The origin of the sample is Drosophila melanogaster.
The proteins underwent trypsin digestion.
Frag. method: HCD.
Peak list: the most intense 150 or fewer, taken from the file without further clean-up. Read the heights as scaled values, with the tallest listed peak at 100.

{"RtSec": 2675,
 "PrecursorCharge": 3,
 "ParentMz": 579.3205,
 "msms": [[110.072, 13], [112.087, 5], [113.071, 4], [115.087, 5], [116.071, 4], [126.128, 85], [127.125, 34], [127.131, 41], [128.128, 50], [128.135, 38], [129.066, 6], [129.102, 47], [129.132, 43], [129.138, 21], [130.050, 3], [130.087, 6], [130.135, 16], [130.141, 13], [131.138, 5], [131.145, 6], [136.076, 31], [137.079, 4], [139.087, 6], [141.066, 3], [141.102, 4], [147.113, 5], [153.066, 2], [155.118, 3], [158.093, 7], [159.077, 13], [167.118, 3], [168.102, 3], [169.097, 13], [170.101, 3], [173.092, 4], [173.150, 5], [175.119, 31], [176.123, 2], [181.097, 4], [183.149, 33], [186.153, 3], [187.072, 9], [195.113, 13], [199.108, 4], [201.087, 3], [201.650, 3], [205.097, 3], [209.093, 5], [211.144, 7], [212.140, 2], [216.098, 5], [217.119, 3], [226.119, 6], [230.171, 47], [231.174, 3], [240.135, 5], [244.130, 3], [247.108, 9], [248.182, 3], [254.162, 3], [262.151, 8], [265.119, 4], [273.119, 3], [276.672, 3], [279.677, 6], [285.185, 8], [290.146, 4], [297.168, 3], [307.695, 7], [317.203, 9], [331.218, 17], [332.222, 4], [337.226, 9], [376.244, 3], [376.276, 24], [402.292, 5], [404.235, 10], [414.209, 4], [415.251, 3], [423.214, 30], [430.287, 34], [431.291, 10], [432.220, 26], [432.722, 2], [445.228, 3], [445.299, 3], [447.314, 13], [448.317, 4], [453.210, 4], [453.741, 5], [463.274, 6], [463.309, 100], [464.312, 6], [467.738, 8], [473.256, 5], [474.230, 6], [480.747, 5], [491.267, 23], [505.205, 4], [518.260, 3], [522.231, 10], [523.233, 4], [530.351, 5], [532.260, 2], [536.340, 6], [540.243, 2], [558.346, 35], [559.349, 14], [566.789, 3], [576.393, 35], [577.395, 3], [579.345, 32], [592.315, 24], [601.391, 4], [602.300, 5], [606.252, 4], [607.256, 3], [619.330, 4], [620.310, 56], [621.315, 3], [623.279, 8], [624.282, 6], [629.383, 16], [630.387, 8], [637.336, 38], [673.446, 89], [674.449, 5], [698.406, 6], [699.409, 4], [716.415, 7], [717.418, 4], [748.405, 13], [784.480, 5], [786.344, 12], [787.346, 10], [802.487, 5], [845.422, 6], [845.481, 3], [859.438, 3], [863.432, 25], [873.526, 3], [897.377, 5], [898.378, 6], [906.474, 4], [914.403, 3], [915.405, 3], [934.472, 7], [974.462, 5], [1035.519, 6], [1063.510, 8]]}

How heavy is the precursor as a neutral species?
A neutral mass of 1734.940 Da follows from (m/z − 1.00728) × 3.

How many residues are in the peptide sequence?
Residue count: 12.

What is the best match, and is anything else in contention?
#1 SSSEK[TMT6plex]DAEPISK[TMT6plex] (prob. 99%)

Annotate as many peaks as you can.
126.13: reporter | 127.13: reporter | 127.13: reporter | 128.13: reporter | 128.14: reporter | 129.13: reporter | 129.14: reporter | 130.14: reporter | 130.14: reporter | 131.14: reporter | 131.15: reporter | 230.17: whole tag | 231.17: whole tag iso1 | 337.23: y4++ | 376.28: y1+ | 423.21: b6-H2O++ | 432.22: b6++ | 432.72: b6++ iso1 | 445.30: y2-H2O+ | 463.31: y2+ | 464.31: y2+ iso1 | 467.74: b7++ | 532.26: b8++ | 576.39: y3+ | 577.40: y3+ iso1 | 673.45: y4+ | 674.45: y4+ iso1 | 748.41: b5+ | 784.48: y5-H2O+ | 802.49: y5+ | 845.42: b6-H2O+ | 863.43: b6+ | 873.53: y6+ | 906.47: a7+ | 934.47: b7+ | 1035.52: a8+ | 1063.51: b8+

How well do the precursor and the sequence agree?
Error -0.5 ppm vs. calculated m/z 579.3208.

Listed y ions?
y1, y2, y3, y4, y5 and y6.